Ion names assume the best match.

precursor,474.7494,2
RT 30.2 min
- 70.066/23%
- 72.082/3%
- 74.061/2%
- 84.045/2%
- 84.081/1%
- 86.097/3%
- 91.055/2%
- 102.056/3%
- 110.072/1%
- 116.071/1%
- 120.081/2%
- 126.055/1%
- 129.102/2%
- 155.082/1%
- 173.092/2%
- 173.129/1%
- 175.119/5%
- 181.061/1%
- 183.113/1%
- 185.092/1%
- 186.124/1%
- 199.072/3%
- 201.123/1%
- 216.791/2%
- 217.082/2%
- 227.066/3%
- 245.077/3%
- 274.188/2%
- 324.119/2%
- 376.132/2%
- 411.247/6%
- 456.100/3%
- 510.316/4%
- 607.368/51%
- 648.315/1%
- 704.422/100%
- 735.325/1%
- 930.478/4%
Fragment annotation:
  175.119 y(1)
  274.188 y(2)
  411.247 y(3)
  510.316 y(4)
  607.368 y(5)
  704.422 y(6)
  245.077 b(2)
  227.066 b(2)-H2O
  324.119 b(3)-H2O
  102.056 a(1)
  217.082 a(2)
  70.066 imm P
  72.082 imm V
  84.045 imm E-H2O
  110.072 imm H
Best match: EDPPVHVR (confidence 0.99)
Modifications: none
Elemental formula: C41H65N13O13
Calculated monoisotopic mass: 947.4825 Da
Intensity explained: 83%
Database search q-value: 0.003
Protein: Nephrocystin-4 (NPHP4, O75161)
Species: Homo sapiens
Residues whose order the peaks leave open: E1-D2

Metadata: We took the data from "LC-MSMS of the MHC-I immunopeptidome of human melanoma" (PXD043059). Taxonomy: Homo sapiens. Sample details: extract: MHC class I immunoprecipitated peptides. The analysis was done without digesting the sample with a protease. Source instrument: orbitrap.